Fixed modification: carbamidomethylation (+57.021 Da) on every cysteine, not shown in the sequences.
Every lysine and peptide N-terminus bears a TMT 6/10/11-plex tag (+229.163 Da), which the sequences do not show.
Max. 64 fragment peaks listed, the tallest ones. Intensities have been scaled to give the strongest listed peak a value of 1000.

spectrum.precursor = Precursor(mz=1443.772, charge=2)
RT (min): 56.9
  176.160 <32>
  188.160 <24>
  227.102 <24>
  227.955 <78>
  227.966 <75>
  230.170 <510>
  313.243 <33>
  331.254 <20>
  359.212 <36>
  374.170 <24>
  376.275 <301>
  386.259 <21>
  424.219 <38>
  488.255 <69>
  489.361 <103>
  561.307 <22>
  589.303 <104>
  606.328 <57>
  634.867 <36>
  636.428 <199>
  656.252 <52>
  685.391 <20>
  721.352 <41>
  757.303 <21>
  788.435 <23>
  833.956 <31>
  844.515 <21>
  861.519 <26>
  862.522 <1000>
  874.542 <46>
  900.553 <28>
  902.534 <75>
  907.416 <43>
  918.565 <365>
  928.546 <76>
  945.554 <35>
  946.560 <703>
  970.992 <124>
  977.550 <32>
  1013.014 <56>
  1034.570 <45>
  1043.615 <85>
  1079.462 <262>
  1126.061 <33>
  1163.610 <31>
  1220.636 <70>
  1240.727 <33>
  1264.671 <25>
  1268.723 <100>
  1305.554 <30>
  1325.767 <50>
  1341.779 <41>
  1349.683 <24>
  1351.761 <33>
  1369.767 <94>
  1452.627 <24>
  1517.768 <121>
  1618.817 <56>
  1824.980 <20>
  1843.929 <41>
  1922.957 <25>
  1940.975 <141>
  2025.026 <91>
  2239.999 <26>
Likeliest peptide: EETKPPQTPAEGEGDPEFIK
Estimated confidence: 0.99
Mods: only the fixed ones; Chemical formula: C120[13C]12H207N26[15N]3O42; Monoisotopic mass: 2885.5267 Da; Explained intensity: 80%; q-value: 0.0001; Residues the ladder does not order: P6-Q7, P9-A10, P16-E17
Identified fragments: 376.275 y1 | 489.361 y2 | 636.428 y3 | 862.522 y5 | 977.550 y6 | 1034.570 y7 | 1163.610 y8 | 1220.636 y9 | 1349.683 y10 | 1517.768 y12 | 1618.817 y13 | 1843.929 y15 | 1940.975 y16 | 970.992 y16^2+ | 1264.671 y19^2+ | 359.212 b1 | 488.255 b2 | 589.303 b3 | 946.560 b4 | 1043.615 b5 | 1268.723 b7 | 1369.767 b8 | 833.956 b11^2+ | 2025.026 b15 | 1013.014 b15^2+ | 1126.061 b17^2+ | 844.515 y5-H2O | 1922.957 y16-H2O | 928.546 b4-H2O | 1351.761 b8-H2O | 561.307 a3 | 918.565 a4 | 1240.727 a7 | 1341.779 a8 | 227.102 internal PE | 374.170 internal PEF | 424.219 internal PPQT | 230.170 whole tag

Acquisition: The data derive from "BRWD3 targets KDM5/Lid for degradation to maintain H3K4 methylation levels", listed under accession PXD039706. The sample material stems from Drosophila melanogaster. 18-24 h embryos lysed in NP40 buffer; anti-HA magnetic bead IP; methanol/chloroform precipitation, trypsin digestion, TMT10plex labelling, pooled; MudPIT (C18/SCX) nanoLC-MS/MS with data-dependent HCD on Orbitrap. The proteins underwent trypsin digestion. For these measurements the instrument was Orbitrap Fusion and fragmentation was done by HCD.